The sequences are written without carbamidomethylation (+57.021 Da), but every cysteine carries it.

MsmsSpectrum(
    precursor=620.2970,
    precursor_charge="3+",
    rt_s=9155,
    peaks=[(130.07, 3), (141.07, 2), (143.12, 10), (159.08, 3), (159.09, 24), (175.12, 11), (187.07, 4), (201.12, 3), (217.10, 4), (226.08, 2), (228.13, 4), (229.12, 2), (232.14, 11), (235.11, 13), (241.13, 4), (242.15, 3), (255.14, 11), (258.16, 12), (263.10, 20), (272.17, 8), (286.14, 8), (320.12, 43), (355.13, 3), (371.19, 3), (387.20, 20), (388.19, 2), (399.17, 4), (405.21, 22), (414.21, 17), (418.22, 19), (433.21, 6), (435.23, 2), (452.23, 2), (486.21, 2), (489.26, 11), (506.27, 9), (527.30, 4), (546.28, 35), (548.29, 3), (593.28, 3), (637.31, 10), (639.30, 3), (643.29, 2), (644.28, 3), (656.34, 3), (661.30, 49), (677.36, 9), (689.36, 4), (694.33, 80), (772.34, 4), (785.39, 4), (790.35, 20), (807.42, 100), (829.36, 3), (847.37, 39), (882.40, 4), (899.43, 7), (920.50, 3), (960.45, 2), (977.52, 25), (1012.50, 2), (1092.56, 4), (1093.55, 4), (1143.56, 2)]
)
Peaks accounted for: 175.12: y1; 232.14: y2; 418.22: y3; 489.26: y4; 546.28: y5; 661.30: y6; 790.35: y7; 847.37: y8; 960.45: y9; 414.21: b3; 527.30: b4; 656.34: b5; 785.39: b6; 899.43: b7; 1012.50: b8; 644.28: y6-NH3; 772.34: y7-H2O; 829.36: y8-H2O; 882.40: b7-NH3; 258.16: a2; 371.19: QLE internal; 159.09: Imm-W
Call: WVQLEENLGEN[+0.9840]GAWGR [confident]
Molecular formula: C82H119N23O27; Calculated monoisotopic mass: 1857.8646 Da; Error: +2.5 ppm; Backbone bonds with an ion: 13 of 15; Observed mass: 1857.869 Da; Residues the ladder does not order: W1-Q3

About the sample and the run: The sample was obtained from Homo sapiens. Recorded for this sample: material: omental adipose tissue; method: label-free, Q Exactive. Cleavage enzyme: trypsin. The spectra were recorded with HCD fragmentation.